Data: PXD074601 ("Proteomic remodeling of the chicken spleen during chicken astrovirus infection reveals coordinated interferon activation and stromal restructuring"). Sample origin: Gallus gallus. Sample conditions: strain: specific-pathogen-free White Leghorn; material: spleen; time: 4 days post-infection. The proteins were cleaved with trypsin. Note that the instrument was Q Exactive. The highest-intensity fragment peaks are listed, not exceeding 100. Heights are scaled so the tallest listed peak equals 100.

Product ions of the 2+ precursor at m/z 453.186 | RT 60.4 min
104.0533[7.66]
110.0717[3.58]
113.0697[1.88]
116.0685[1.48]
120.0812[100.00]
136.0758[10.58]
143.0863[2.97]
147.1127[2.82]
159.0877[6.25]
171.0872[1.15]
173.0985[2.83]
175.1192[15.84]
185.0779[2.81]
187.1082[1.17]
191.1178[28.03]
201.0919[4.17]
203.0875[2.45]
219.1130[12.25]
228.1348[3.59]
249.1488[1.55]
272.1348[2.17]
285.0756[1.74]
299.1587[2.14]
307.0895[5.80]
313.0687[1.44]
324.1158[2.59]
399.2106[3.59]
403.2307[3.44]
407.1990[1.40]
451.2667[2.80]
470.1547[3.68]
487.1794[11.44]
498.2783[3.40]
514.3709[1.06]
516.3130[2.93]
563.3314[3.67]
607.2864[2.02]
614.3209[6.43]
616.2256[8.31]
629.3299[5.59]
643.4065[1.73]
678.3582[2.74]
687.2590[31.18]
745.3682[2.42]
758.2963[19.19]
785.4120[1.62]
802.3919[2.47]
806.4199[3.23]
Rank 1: FAAEYC(mmts)R
Confidence in the match: very strong
Intensity explained: 71% | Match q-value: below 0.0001 | Species: Gallus gallus | Order not shown by the fragments: none
Fragment matches: Imm-F (120.0812) | Imm-Y (136.0758) | y1 (175.1192) | a2 (191.1178) | b2 (219.1130) | y2-NH3 (307.0895) | YC(mmts) internal (313.0687) | y2 (324.1158) | y3-NH3 (470.1547) | y3 (487.1794) | y4 (616.2256) | y5 (687.2590) | y6 (758.2963)